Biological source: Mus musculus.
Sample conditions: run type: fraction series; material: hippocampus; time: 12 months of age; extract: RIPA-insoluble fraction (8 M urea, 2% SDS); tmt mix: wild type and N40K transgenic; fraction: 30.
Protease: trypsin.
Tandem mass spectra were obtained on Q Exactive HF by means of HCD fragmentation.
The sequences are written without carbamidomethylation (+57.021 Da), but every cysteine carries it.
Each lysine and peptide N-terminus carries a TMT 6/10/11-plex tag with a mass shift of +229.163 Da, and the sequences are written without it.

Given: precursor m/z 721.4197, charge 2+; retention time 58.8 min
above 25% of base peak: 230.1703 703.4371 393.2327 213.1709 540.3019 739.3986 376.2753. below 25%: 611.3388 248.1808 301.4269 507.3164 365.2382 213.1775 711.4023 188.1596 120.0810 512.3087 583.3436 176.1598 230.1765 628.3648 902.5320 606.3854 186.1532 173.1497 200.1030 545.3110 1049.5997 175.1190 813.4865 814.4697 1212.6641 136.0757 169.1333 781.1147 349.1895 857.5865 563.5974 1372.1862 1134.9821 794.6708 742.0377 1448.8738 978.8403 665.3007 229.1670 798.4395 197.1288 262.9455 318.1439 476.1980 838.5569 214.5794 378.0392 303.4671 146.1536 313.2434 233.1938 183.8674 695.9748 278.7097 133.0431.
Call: YFAQPVMK (near certain)
Mass error: +3.0 ppm
Backbone bonds with an ion: 7 of 7
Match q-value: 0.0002
Neutral mass: 1440.825 Da
Order not shown by the fragments: none
Peak annotations: y1 = 376.28, y2 = 507.32, y3 = 606.39, y4 = 703.44, y6 = 902.53, y7 = 1049.60, b1 = 393.23, b2 = 540.30, b3 = 611.34, b4 = 739.40, y5-NH3 = 814.47, a1 = 365.24, a2 = 512.31, a3 = 583.34, a4 = 711.40, int PV-CO = 169.13, int PV = 197.13, int AQ = 200.10, Imm-F = 120.08, Imm-Y = 136.08, cleaved tag = 230.17